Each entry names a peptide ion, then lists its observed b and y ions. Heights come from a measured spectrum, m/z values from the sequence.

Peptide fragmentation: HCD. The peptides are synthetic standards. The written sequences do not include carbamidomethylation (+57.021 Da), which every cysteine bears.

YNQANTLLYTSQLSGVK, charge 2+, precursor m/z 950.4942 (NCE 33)
m=147.113 i=9.5 <y1>
m=278.114 i=38.0 <b2>
m=303.203 i=8.5 <y3>
m=390.235 i=31.0 <y4>
m=406.172 i=41.1 <b3>
m=477.209 i=18.8 <b4>
m=503.319 i=20.7 <y5>
m=591.252 i=3.5 <b5>
m=631.377 i=12.9 <y6>
m=692.300 i=2.7 <b6>
m=718.409 i=28.6 <y7>
m=805.384 i=2.7 <b7>
m=819.457 i=61.7 <y8>
m=918.468 i=3.1 <b8>
m=982.520 i=100.0 <y9>
m=1095.604 i=87.1 <y10>
m=1208.688 i=38.3 <y11>
m=1309.736 i=30.1 <y12>
m=1423.779 i=36.2 <y13>
m=1494.816 i=20.7 <y14>

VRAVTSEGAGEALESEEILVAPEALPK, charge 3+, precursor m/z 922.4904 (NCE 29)
m=147.113 i=3.6 <y1>
m=244.166 i=47.8 <y2>
m=256.177 i=1.7 <b2>
m=327.214 i=3.0 <b3>
m=327.695 i=1.0 <y6^2>
m=357.250 i=11.5 <y3>
m=400.717 i=1.2 <b8^2>
m=426.282 i=9.9 <b4>
m=428.287 i=7.7 <y4>
m=436.235 i=1.3 <b9^2>
m=464.746 i=2.7 <b10^2>
m=527.330 i=6.5 <b5>
m=529.267 i=11.8 <b11^2>
m=557.329 i=1.0 <y5>
m=564.786 i=19.8 <b12^2>
m=614.362 i=3.8 <b6>
m=621.328 i=8.6 <b13^2>
m=654.382 i=82.4 <y6>
m=685.849 i=16.8 <b14^2>
m=725.419 i=100.0 <y7>
m=729.365 i=7.5 <b15^2>
m=743.405 i=12.3 <b7>
m=793.886 i=12.8 <b16^2>
m=800.426 i=7.1 <b8>
m=824.488 i=84.9 <y8>
m=858.408 i=60.1 <b17^2>
m=871.463 i=16.7 <b9>
m=914.950 i=22.4 <b18^2>
m=928.485 i=6.4 <b10>
m=937.572 i=64.3 <y9>
m=971.492 i=10.4 <b19^2>
m=1021.026 i=2.5 <b20^2>
m=1050.656 i=19.7 <y10>
m=1056.545 i=2.0 <b21^2>
m=1057.527 i=19.6 <b11>
m=1128.564 i=23.3 <b12>
m=1179.698 i=12.7 <y11>
m=1241.648 i=19.8 <b13>
m=1308.741 i=5.4 <y12>
m=1370.691 i=20.9 <b14>
m=1395.773 i=9.0 <y13>
m=1457.723 i=4.8 <b15>
m=1524.816 i=4.2 <y14>
m=1586.766 i=3.6 <b16>
m=1715.808 i=6.1 <b17>
m=1828.892 i=1.8 <b18>

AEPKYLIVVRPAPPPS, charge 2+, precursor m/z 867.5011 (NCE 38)
m=201.087 i=17.0 <b2>
m=203.103 i=41.4 <y2>
m=300.155 i=79.1 <y3>
m=397.208 i=89.6 <y4>
m=565.298 i=6.7 <y6>
m=589.298 i=18.5 <b5>
m=721.399 i=15.5 <y7>
m=820.468 i=37.2 <y8>
m=919.536 i=78.7 <y9>
m=1032.620 i=100.0 <y10>
m=1145.704 i=90.3 <y11>
m=1308.767 i=97.7 <y12>
m=1436.862 i=11.6 <y13>
m=1533.915 i=10.1 <y14>

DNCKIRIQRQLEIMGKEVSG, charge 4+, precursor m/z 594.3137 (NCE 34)
m=163.071 i=100.0 <y2>
m=230.077 i=27.7 <b2>
m=262.140 i=10.3 <y3>
m=354.173 i=6.1 <y7^2>
m=390.108 i=6.9 <b3>
m=391.182 i=3.2 <y4>
m=394.198 i=4.2 <b6^2>
m=438.235 i=3.4 <b10^3>
m=450.740 i=2.0 <b7^2>
m=514.769 i=5.8 <b8^2>
m=518.944 i=26.9 <b12^3>
m=519.277 i=38.9 <y5>
m=556.638 i=17.9 <b13^3>
m=576.299 i=29.7 <y6>
m=581.989 i=5.8 <y15^3>
m=600.319 i=3.4 <b14^3>
m=619.326 i=12.1 <b15^3>
m=619.684 i=22.3 <y16^3>
m=662.024 i=22.4 <b16^3>
m=662.382 i=32.8 <y17^3>
m=705.038 i=20.0 <b17^3>
m=707.339 i=13.7 <y7>
m=713.391 i=9.9 <b11^2>
m=715.726 i=24.4 <y18^3>
m=738.061 i=5.4 <b18^3>
m=777.912 i=41.7 <b12^2>
m=834.454 i=20.3 <b13^2>
m=872.480 i=4.8 <y15^2>
m=899.974 i=14.2 <b14^2>
m=900.472 i=14.6 <b7>
m=928.485 i=22.1 <b15^2>
m=992.533 i=7.0 <b16^2>

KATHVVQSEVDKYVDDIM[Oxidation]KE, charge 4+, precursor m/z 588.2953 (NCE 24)
m=148.060 i=82.0 <y1>
m=200.139 i=4.4 <b2>
m=219.627 i=5.4 <b4^2>
m=269.161 i=42.0 <b5^2>
m=276.155 i=22.1 <y2>
m=318.695 i=95.4 <b6^2>
m=382.724 i=64.0 <b7^2>
m=423.191 i=15.9 <y3>
m=426.240 i=17.8 <b8^2>
m=438.246 i=42.1 <b4>
m=490.762 i=26.4 <b9^2>
m=495.928 i=19.0 <b13^3>
m=514.734 i=11.6 <y8^2>
m=528.951 i=18.1 <b14^3>
m=529.580 i=5.5 <y13^3>
m=536.275 i=18.3 <y4>
m=537.314 i=55.7 <b5>
m=540.296 i=12.3 <b10^2>
m=567.293 i=39.5 <b15^3>
m=578.781 i=30.0 <y9^2>
m=597.809 i=20.2 <b11^2>
m=605.289 i=17.1 <y15^3>
m=605.635 i=34.8 <b16^3>
m=636.295 i=9.7 <y10^2>
m=636.383 i=27.1 <b6>
m=651.302 i=28.2 <y5>
m=661.857 i=31.3 <b12^2>
m=685.829 i=36.3 <y11^2>
m=692.342 i=10.0 <b18^3>
m=717.681 i=8.9 <y18^3>
m=741.360 i=42.2 <y19^3>
m=743.388 i=27.9 <b13^2>
m=750.350 i=22.0 <y12^2>
m=764.441 i=7.2 <b7>
m=766.329 i=42.9 <y6>
m=793.866 i=100.0 <y13^2>
m=857.896 i=81.7 <y14^2>
m=865.397 i=16.6 <y7>
m=907.430 i=18.2 <y15^2>
m=907.950 i=37.0 <b16^2>
m=964.492 i=11.2 <b17^2>

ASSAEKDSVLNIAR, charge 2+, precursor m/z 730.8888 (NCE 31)
m=159.076 i=9.6 <b2>
m=175.119 i=12.6 <y1>
m=246.108 i=5.5 <b3>
m=246.156 i=10.0 <y2>
m=317.146 i=8.7 <b4>
m=359.240 i=5.7 <y3>
m=446.188 i=10.6 <b5>
m=473.283 i=17.7 <y4>
m=508.298 i=20.4 <y9^2>
m=551.772 i=1.3 <b11^2>
m=572.820 i=7.8 <y10^2>
m=574.283 i=2.8 <b6>
m=586.367 i=26.9 <y5>
m=608.338 i=14.9 <y11^2>
m=651.854 i=36.3 <y12^2>
m=685.436 i=13.0 <y6>
m=689.310 i=13.6 <b7>
m=695.370 i=25.5 <y13^2>
m=772.468 i=52.5 <y7>
m=776.342 i=3.7 <b8>
m=875.411 i=4.1 <b9>
m=887.495 i=100.0 <y8>
m=988.495 i=3.2 <b10>
m=1015.589 i=52.5 <y9>
m=1102.537 i=3.0 <b11>
m=1144.632 i=28.7 <y10>
m=1215.669 i=9.7 <y11>
m=1286.659 i=0.7 <b13>
m=1302.701 i=5.2 <y12>

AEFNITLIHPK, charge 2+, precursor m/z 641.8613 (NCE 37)
m=147.113 i=9.4 <y1>
m=201.087 i=99.0 <b2>
m=244.166 i=93.8 <y2>
m=348.155 i=16.9 <b3>
m=381.224 i=74.4 <y3>
m=462.198 i=14.1 <b4>
m=494.309 i=20.6 <y4>
m=575.282 i=7.9 <b5>
m=607.393 i=29.3 <y5>
m=676.330 i=2.3 <b6>
m=708.440 i=100.0 <y6>
m=789.414 i=1.2 <b7>
m=821.524 i=30.4 <y7>
m=902.498 i=0.9 <b8>
m=935.567 i=22.7 <y8>
m=1082.636 i=11.7 <y9>

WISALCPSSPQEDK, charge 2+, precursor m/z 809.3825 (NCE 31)
m=147.113 i=1.1 <y1>
m=262.140 i=5.5 <y2>
m=300.171 i=29.0 <b2>
m=387.203 i=12.0 <b3>
m=391.182 i=3.7 <y3>
m=444.209 i=1.1 <y8^2>
m=458.240 i=15.1 <b4>
m=519.241 i=0.8 <y4>
m=524.224 i=6.9 <y9^2>
m=571.324 i=8.0 <b5>
m=616.285 i=39.1 <y11^2>
m=616.294 i=39.1 <y5>
m=703.326 i=12.1 <y6>
m=731.354 i=3.0 <b6>
m=790.358 i=6.2 <y7>
m=887.411 i=100.0 <y8>
m=1047.441 i=56.8 <y9>
m=1160.525 i=21.9 <y10>
m=1231.562 i=12.0 <y11>
m=1318.594 i=64.8 <y12>
m=1431.678 i=2.8 <y13>

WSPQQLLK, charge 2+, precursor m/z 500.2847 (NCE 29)
m=147.113 i=12.0 <y1>
m=260.197 i=8.7 <y2>
m=274.119 i=19.7 <b2>
m=363.729 i=60.4 <y6^2>
m=373.281 i=4.0 <y3>
m=407.245 i=2.4 <y7^2>
m=499.230 i=1.5 <b4>
m=501.340 i=6.4 <y4>
m=627.289 i=0.3 <b5>
m=629.398 i=5.7 <y5>
m=726.451 i=100.0 <y6>
m=740.373 i=0.8 <b6>
m=813.483 i=24.0 <y7>

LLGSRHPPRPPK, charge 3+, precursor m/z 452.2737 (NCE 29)
m=147.113 i=3.5 <y1>
m=227.175 i=5.7 <b2>
m=244.166 i=2.0 <y2>
m=332.698 i=5.5 <b6^2>
m=341.218 i=1.8 <y3>
m=346.216 i=34.4 <y6^2>
m=527.330 i=3.0 <b5>
m=556.328 i=7.7 <b10^2>
m=564.823 i=100.0 <y10^2>
m=594.372 i=7.8 <y5>
m=621.365 i=49.8 <y11^2>
m=664.389 i=15.7 <b6>
m=691.425 i=7.9 <y6>

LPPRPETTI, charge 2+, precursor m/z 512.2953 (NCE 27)
m=132.102 i=6.1 <y1>
m=211.144 i=18.6 <b2>
m=233.150 i=5.5 <y2>
m=308.197 i=0.3 <b3>
m=334.197 i=0.5 <y3>
m=396.224 i=0.7 <b7^2>
m=407.227 i=1.8 <y7^2>
m=446.748 i=5.9 <b8^2>
m=455.753 i=84.9 <y8^2>
m=464.298 i=1.5 <b4>
m=560.293 i=1.5 <y5>
m=690.393 i=1.8 <b6>
m=716.394 i=1.2 <y6>
m=791.441 i=5.3 <b7>
m=813.446 i=100.0 <y7>
m=892.489 i=7.3 <b8>
m=910.499 i=12.5 <y8>

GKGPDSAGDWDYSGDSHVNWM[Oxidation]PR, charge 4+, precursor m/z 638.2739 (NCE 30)
m=175.119 i=10.7 <y1>
m=186.124 i=24.3 <b2>
m=272.172 i=26.7 <y2>
m=419.207 i=12.2 <y3>
m=455.225 i=12.3 <b5>
m=478.232 i=25.8 <y7^2>
m=521.748 i=25.3 <y8^2>
m=542.257 i=8.6 <b6>
m=579.261 i=7.8 <y9^2>
m=605.286 i=13.9 <y4>
m=607.772 i=51.2 <y10^2>
m=613.294 i=19.8 <b7>
m=651.288 i=100.0 <y11^2>
m=719.329 i=44.0 <y5>
m=732.820 i=48.7 <y12^2>
m=785.342 i=63.5 <b9>
m=790.333 i=28.9 <y13^2>
m=818.398 i=25.8 <y6>
m=955.457 i=11.7 <y7>
m=1042.489 i=8.8 <y8>
m=1086.449 i=17.8 <b11>

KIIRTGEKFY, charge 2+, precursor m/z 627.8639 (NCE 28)
m=182.081 i=16.5 <y1>
m=242.186 i=3.2 <b2>
m=329.150 i=30.1 <y2>
m=457.245 i=4.3 <y3>
m=463.793 i=36.8 <b8^2>
m=507.274 i=2.0 <y8^2>
m=511.371 i=3.6 <b4>
m=537.327 i=100.0 <b9^2>
m=563.816 i=4.3 <y9^2>
m=669.441 i=1.6 <b6>
m=744.356 i=2.4 <y6>
m=798.483 i=17.6 <b7>
m=900.457 i=3.7 <y7>
m=926.578 i=36.1 <b8>
m=1013.541 i=15.3 <y8>
m=1126.625 i=7.6 <y9>

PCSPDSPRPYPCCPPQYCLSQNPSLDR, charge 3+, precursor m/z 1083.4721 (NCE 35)
m=175.119 i=62.9 <y1>
m=258.091 i=100.0 <b2>
m=290.146 i=9.8 <y2>
m=345.123 i=32.3 <b3>
m=403.230 i=4.3 <y3>
m=490.262 i=5.4 <y4>
m=557.202 i=9.1 <b5>
m=579.256 i=5.2 <b10^2>
m=587.315 i=57.1 <y5>
m=644.234 i=3.7 <b6>
m=701.358 i=21.7 <y6>
m=707.798 i=3.1 <b12^2>
m=789.372 i=4.6 <y13^2>
m=829.416 i=16.8 <y7>
m=836.339 i=2.7 <b14^2>
m=837.899 i=28.1 <y14^2>
m=897.388 i=9.6 <b8>
m=916.448 i=46.9 <y8>
m=1029.532 i=22.8 <y9>
m=1046.456 i=2.3 <y17^2>
m=1157.504 i=19.0 <b10>
m=1189.563 i=37.8 <y10>
m=1254.557 i=4.2 <b11>
m=1254.564 i=4.2 <y20^2>
m=1303.091 i=5.0 <y21^2>
m=1346.607 i=14.8 <y22^2>
m=1352.626 i=37.5 <y11>
m=1414.588 i=2.7 <b12>
m=1452.647 i=7.1 <y24^2>
m=1480.685 i=9.4 <y12>
m=1496.163 i=9.1 <y25^2>
m=1574.619 i=3.7 <b13>
m=1576.178 i=3.5 <y26^2>
m=1577.738 i=21.8 <y13>
m=1674.790 i=14.8 <y14>